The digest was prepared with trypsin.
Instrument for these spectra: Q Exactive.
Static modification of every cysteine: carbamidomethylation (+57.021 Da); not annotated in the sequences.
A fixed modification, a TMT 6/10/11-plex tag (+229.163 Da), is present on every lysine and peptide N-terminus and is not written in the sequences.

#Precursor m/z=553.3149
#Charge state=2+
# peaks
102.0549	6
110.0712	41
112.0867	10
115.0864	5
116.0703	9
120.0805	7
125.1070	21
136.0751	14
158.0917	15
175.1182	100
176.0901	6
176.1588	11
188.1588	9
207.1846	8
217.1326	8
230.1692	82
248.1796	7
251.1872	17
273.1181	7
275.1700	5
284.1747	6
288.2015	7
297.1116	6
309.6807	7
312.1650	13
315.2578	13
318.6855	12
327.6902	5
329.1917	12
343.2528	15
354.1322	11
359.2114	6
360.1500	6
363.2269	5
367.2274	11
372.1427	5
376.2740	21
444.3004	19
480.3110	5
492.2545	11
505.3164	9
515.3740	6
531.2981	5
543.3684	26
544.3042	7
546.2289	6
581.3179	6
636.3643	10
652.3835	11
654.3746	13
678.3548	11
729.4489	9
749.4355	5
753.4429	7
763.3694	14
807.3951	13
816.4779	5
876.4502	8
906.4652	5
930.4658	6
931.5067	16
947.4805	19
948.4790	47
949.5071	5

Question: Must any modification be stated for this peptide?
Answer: No, none to report.

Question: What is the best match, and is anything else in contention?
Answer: LTVWSDR
Assignment confidence: secure, 99%

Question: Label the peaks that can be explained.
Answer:
112.0867,R-NH3 immonium
158.0917,y1-NH3
175.1182,y1
230.1692,intact tag
273.1181,y2-NH3
315.2578,a1
343.2528,b1
360.1500,y3-NH3
444.3004,b2
515.3740,a3
543.3684,b3
544.3042,precursor-H2O²⁺
546.2289,y4-NH3
729.4489,b4
763.3694,y6
816.4779,b5
931.5067,b6

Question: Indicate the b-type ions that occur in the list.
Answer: b1, b2, b3, b4, b5 and b6.

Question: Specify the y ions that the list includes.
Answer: y1 and y6.

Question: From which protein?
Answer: Stalled ribosome sensor GCN1-like N-terminal domain-containing protein (NEMVEDRAFT_v1g20230, A7SAH2), residues 254 to 260.

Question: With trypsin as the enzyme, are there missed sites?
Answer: None.